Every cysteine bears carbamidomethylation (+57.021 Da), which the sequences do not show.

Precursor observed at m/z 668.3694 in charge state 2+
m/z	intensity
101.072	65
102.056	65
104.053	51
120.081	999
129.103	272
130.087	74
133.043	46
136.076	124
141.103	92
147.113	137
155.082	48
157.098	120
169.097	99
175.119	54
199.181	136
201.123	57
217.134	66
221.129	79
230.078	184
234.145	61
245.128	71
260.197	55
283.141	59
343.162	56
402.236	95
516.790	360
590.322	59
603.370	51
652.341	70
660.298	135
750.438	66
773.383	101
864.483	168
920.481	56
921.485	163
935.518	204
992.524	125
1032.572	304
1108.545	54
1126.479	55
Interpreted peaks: imm(F) (120.081) | y9++ (516.790) | y9+ (1032.572) | a2+ (129.103) | y8+ (935.518) | y7+ (864.483) | y1+ (147.113) | int(PANFTQ(deam)) (660.298) | b2+ (157.098) | int(PA) (169.097) | int(PA-CO) (141.103) | y1-NH3+ (130.087) | int(FP) (245.128) | int(FP-CO) (217.134) | y6+ (750.438) | y10++ (590.322) | int(PAN) (283.141) | y2+ (260.197) | y5+ (603.370)
Sequences that fit:
* GVFPANFTQ(deam)IIK [0.95]
Modified residues: deamidation on Q9
Chemical formula: C64H98N14O17
Calculated mass: 1334.7234 Da
Precursor error: +0.6 ppm
Matched intensity: 66%
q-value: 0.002
Protein: Myc box-dependent-interacting protein 1-like (LOC116301335, A0A6P8IHH7)
Residues: 452-463
Precursor neutral mass: 1334.724 Da

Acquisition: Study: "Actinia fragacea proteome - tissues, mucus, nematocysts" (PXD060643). The sample derives from Actinia fragacea. Conditions of this sample: extract: SDT buffer protein extract, trypsin digest. Peptides were generated by digestion with trypsin. Instrument used: Q Exactive HF. Fragmentation used: HCD.